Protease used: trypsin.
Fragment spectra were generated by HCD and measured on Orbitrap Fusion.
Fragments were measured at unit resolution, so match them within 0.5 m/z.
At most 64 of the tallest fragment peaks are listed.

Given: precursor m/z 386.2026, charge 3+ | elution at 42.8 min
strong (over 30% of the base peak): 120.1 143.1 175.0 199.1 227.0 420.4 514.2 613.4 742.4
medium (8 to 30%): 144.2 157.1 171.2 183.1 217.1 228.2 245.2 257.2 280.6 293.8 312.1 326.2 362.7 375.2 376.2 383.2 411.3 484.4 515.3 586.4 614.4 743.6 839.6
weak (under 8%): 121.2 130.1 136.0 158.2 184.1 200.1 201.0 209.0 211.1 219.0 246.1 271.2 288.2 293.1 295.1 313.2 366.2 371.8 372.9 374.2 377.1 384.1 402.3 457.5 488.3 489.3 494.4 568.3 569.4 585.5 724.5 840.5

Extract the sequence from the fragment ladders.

The neutral mass is 1155.586 Da for the 3+ precursor at m/z 386.2026.

y ions, from the C-terminus, starting at water plus a proton (19.018):
y1 175.0: +156.0 = R
y2 312.1: +137.1 = H
y3 383.2: +71.1 = A
y4 514.2: +131.0 = M
y5 613.4: +99.2 = V
y6 742.4: +129.0 = E
y7 839.6: +97.2 = P
From the final y ion to the whole peptide (MH+): 317.0 = maybe M + W; order not shown

That gives {317.0}PEVMAHR; these steps do not settle the rest.

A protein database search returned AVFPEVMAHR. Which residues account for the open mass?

AVF weighs 317.174, for the gap of 317.0.
Its calculated mass is 1155.586 Da, and the precursor gives 1155.586.

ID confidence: confident, 99%
What each peak is: immonium F = 120.1, a2 = 143.1, y1-H2O or y2²⁺ = 157.1, b2 = 171.2, y1 = 175.0, y7³⁺ = 280.6, y2-NH3 = 295.1, y2 = 312.1, y9³⁺ or y6-H2O²⁺ = 362.7, y3-NH3 = 366.2, y6²⁺ = 371.8, y3 = 383.2, y3+i = 384.1, y7-H2O²⁺ = 411.3, y7²⁺ = 420.4, y4 = 514.2, y4+i = 515.3, y5 = 613.4, y5+i = 614.4, y6 = 742.4, y6+i = 743.6, y7 = 839.6, y7+i = 840.5